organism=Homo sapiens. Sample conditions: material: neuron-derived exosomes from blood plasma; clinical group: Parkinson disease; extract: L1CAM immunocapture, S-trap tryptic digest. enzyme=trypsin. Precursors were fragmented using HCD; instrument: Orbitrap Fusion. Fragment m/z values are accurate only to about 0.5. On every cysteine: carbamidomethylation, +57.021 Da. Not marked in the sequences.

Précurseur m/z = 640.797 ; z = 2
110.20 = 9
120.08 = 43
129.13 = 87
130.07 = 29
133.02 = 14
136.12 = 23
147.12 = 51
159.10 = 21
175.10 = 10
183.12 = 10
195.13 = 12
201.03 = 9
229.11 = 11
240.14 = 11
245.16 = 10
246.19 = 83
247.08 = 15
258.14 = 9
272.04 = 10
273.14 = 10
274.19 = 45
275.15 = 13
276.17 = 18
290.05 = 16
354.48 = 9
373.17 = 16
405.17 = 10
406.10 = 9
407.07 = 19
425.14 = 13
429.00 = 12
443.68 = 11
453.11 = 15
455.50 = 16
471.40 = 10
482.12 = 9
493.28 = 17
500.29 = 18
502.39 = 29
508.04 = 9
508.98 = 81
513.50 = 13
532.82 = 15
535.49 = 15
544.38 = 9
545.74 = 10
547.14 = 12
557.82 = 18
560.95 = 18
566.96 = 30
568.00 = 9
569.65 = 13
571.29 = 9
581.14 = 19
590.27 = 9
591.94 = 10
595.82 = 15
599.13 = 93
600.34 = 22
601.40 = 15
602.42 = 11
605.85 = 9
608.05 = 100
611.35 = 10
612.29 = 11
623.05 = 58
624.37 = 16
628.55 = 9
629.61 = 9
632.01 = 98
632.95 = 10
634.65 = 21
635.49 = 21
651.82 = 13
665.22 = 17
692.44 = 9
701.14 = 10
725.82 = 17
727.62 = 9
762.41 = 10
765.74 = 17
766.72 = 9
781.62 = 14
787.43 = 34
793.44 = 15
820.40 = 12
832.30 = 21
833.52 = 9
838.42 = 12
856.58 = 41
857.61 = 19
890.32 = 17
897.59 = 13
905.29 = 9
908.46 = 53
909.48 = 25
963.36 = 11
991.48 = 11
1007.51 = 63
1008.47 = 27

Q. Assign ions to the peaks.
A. y1 +K 147.12, y4 +EMK 535.49, y6 +EE 793.44, y7 +D 908.46, y8 +V 1007.51, b2 +CL 274.19, b3 +V 373.17, y1-H2O 129.13, a1 133.02, a2 246.19, precursor-H2O++ 632.01, y7 M+1 909.48, y8 M+1 1008.47

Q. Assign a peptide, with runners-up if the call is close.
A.
- CLVDEEEMKK [99%]

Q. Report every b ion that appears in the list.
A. b2 and b3.

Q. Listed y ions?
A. y1, y4, y6, y7 and y8.

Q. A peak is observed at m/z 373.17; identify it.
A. The ion b3 accounts for m/z 373.17: the first 3 residues (CLV), charge 1+.

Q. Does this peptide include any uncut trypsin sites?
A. 1, after K9.